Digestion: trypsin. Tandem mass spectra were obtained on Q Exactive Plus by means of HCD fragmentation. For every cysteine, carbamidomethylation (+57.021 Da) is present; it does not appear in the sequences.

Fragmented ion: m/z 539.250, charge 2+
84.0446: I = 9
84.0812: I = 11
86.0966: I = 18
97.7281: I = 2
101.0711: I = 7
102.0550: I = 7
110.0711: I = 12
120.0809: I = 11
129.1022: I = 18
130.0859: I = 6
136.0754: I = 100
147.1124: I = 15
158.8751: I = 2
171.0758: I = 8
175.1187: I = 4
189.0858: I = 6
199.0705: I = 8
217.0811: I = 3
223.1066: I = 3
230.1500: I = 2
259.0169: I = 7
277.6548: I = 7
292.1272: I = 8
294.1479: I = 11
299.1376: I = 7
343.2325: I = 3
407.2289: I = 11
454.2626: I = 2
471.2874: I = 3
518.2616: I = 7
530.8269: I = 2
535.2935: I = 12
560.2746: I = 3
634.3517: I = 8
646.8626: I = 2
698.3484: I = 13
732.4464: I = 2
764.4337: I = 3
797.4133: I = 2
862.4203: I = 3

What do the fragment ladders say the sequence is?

At charge 2+, a precursor m/z of 539.250 gives a neutral mass of 1076.485 Da.

We read the y series from the C-terminus, starting from water plus a proton (19.018):
y1 147.1124: +128.0946 = K
y2 294.1479: +147.0355 = M(+15.99)
y3 407.2289: +113.0810 = L/I
y4 535.2935: +128.0646 = Q
y5 698.3484: +163.0549 = Y
Taking the last y ion from MH+ leaves 379.14 = an unread stretch

What the steps support is <gap 379.14>YQLM(ox)K; they leave the rest open. L = Leu or Ile.

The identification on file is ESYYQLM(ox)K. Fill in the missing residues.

ESY weighs 379.138, for the gap of 379.14.
The whole peptide comes to 1076.485 Da, against 1076.485 measured.

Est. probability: 99%
Annotated peaks: 84.0446 -> immonium E-H2O, 84.0812 -> immonium K-NH3, 86.0966 -> immonium L/I, 101.0711 -> immonium Q, 102.0550 -> a1+, 129.1022 -> y1-H2O+, 130.0859 -> y1-NH3+, 136.0754 -> immonium Y, 147.1124 -> y1+, 189.0858 -> a2+, 199.0705 -> b2-H2O+, 217.0811 -> b2+, 230.1500 -> y2-CH4SO+, 292.1272 -> internal YQ, 294.1479 -> y2+, 343.2325 -> y3-CH4SO+, 407.2289 -> y3+, 471.2874 -> y4-CH4SO+, 518.2616 -> y4-NH3+, 535.2935 -> y4+, 634.3517 -> y5-CH4SO+, 698.3484 -> y5+, 797.4133 -> y6-CH4SO+